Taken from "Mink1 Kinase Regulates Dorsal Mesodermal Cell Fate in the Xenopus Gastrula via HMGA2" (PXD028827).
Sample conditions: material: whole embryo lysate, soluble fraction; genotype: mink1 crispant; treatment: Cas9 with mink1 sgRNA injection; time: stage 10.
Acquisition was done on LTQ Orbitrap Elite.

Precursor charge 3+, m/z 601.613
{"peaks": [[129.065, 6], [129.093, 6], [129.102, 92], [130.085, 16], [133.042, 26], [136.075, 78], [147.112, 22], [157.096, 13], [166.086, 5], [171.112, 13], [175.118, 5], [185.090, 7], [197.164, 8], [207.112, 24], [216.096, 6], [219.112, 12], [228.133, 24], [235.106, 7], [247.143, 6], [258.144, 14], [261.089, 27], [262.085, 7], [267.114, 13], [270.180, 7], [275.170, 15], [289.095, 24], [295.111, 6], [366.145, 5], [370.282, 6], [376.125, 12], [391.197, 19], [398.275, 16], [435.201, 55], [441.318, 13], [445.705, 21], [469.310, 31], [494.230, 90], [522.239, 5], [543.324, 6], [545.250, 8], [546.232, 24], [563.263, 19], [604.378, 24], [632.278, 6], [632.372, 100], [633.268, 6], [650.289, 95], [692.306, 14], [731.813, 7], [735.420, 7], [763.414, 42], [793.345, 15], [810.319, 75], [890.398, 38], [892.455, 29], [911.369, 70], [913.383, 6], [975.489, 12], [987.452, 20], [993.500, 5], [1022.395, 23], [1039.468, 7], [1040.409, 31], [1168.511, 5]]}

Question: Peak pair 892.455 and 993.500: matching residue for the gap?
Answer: Gap 101.045: threonine (T), residue mass 101.048.

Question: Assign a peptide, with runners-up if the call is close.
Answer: KIGVAYMETC[Carbamidomethyl]SQC[Carbamidomethyl]QK
Estimated probability: 0.99

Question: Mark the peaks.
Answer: 147.112 -> y1; 275.170 -> y2; 435.201 -> y3; 563.263 -> y4; 650.289 -> y5; 810.319 -> y6; 911.369 -> y7; 1040.409 -> y8; 398.275 -> b4; 469.310 -> b5; 632.372 -> b6; 763.414 -> b7; 892.455 -> b8; 993.500 -> b9; 129.102 -> y1-H2O; 130.085 -> y1-NH3; 258.144 -> y2-NH3; 545.250 -> y4-H2O; 546.232 -> y4-NH3; 632.278 -> y5-H2O; 633.268 -> y5-NH3; 1022.395 -> y8-H2O; 975.489 -> b9-H2O; 370.282 -> a4; 441.318 -> a5; 604.378 -> a6; 735.420 -> a7; 157.096 -> internal-GV; 171.112 -> internal-IG; 207.112 -> internal-AY-CO; 216.096 -> internal-SQ; 228.133 -> internal-GVA; 235.106 -> internal-AY; 261.089 -> internal-ME; 262.085 -> internal-TC[Carbamidomethyl]; 267.114 -> internal-YM-CO; 270.180 -> internal-IGV; 289.095 -> internal-QC[Carbamidomethyl]; 295.111 -> internal-YM; 366.145 -> internal-AYM; 376.125 -> internal-C[Carbamidomethyl]SQ; 391.197 -> internal-GVAY; 133.042 -> C(cam) immonium; 136.075 -> Y immonium